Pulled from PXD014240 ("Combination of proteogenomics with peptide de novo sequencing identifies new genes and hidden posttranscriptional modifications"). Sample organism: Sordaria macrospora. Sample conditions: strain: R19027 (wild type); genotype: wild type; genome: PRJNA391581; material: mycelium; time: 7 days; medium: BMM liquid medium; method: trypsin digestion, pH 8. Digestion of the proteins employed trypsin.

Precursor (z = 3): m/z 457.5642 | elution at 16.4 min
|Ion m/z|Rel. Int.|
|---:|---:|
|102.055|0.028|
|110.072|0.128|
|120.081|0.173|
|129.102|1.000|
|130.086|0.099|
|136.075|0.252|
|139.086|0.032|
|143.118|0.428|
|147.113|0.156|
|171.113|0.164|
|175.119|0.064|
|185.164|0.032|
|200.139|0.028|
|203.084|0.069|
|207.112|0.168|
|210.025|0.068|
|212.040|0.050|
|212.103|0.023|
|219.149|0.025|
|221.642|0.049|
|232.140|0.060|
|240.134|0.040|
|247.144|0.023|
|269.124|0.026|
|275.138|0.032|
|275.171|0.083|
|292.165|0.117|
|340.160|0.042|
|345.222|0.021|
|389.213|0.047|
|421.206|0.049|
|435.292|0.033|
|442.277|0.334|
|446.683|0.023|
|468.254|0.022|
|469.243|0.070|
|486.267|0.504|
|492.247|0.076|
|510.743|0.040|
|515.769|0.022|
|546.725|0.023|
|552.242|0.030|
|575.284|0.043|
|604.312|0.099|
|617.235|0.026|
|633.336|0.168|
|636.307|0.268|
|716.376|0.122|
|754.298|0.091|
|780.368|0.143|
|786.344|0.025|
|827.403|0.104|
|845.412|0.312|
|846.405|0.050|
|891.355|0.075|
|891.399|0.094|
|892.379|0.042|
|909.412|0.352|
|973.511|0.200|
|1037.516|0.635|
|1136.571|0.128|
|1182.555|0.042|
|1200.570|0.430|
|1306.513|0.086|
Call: VAYKEM[Oxidation]FPNGAK (confident, 99%)
Mods: oxidation on M6
Precursor mass error: +0.5 ppm
Bond coverage: 10 of 11
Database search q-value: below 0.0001
Species: Sordaria macrospora
Observed mass: 1369.671 Da
Residues the ladder does not order: G10-A11
Interpreted peaks: 147.11 is y1, 275.17 is y3, 389.21 is y4, 486.27 is y5, 633.34 is y6, 780.37 is y7, 909.41 is y8, 1037.52 is y9, 1200.57 is y10, 636.31 is y11(2+), 171.11 is b2, 129.10 is y1-H2O, 130.09 is y1-NH3, 200.14 is y2-H2O, 469.24 is y5-NH3, 716.38 is y7-CH4SO, 845.41 is y8-CH4SO, 891.40 is y8-H2O, 892.38 is y8-NH3, 973.51 is y9-CH4SO, 510.74 is y9-NH3(2+), 1136.57 is y10-CH4SO, 1182.56 is y10-H2O, 604.31 is y11-CH4SO(2+), 143.12 is a2, 212.10 is internal-PN, 269.12 is internal-PNG, 292.17 is internal-YK, 340.16 is internal-PNGA, 421.21 is internal-YKE, 492.25 is internal-AYKE, 102.06 is E immonium, 120.08 is F immonium, 136.08 is Y immonium